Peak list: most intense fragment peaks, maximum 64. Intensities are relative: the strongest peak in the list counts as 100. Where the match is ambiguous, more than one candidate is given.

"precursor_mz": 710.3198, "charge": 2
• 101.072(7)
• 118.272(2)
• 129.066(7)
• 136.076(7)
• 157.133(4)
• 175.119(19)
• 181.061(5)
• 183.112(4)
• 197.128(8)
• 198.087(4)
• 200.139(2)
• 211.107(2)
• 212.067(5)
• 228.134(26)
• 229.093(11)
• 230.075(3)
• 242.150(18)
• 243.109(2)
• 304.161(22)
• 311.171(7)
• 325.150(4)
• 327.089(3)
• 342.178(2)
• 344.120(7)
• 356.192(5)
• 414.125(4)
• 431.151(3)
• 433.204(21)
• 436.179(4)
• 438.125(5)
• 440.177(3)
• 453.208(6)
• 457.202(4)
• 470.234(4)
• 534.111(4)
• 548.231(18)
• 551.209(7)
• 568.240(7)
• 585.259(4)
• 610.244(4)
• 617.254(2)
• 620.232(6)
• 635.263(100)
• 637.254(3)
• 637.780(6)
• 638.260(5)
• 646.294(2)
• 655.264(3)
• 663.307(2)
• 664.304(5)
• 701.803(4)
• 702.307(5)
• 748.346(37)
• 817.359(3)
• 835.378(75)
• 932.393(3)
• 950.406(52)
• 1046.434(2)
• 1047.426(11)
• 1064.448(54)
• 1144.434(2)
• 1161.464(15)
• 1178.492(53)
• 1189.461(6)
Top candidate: GALNNDSISDEER
Assignment confidence: confident
Molecular formula: C55H90N18O26 | Theoretical neutral mass: 1418.6274 Da | Error: -1.6 ppm | Share of listed intensity explained: 84% | Bond coverage: 11 of 12 | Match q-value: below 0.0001 | Source protein: Carboxyl-terminal protease (Pden_2508, A1B501) | Position in protein: 396-408 | Precursor neutral mass: 1418.625 Da
Fragment matches: 175.12 -> y1, 304.16 -> y2, 433.20 -> y3, 548.23 -> y4, 635.26 -> y5, 748.35 -> y6, 835.38 -> y7, 950.41 -> y8, 1064.45 -> y9, 1178.49 -> y10, 646.29 -> y11++, 129.07 -> b2, 242.15 -> b3, 356.19 -> b4, 470.23 -> b5, 585.26 -> b6, 617.25 -> y5-H2O, 932.39 -> y8-H2O, 1046.43 -> y9-H2O, 1047.43 -> y9-NH3, 1161.46 -> y10-NH3, 637.78 -> y11-NH3++, 453.21 -> b5-NH3, 568.24 -> b6-NH3, 655.26 -> b7-NH3, 101.07 -> a2, 701.80 -> parent-NH3++, 200.14 -> internal-LN-CO, 228.13 -> internal-LN, 229.09 -> internal-NN, 230.08 -> internal-ND, 342.18 -> internal-LNN, 344.12 -> internal-NND, 431.15 -> internal-NNDS, 457.20 -> internal-LNND, 702.31 -> parent-NH3++ iso1

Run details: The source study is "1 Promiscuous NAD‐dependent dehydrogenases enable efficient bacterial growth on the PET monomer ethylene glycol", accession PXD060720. organism=Paracoccus denitrificans SD1. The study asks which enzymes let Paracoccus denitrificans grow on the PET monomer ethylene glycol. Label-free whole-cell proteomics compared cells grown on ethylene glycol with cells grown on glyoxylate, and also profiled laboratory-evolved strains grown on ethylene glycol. Conditions of this sample: material: cells. For digestion, trypsin was used. The fragmentation method was HCD, and the measurements were made on Orbitrap Exploris 480.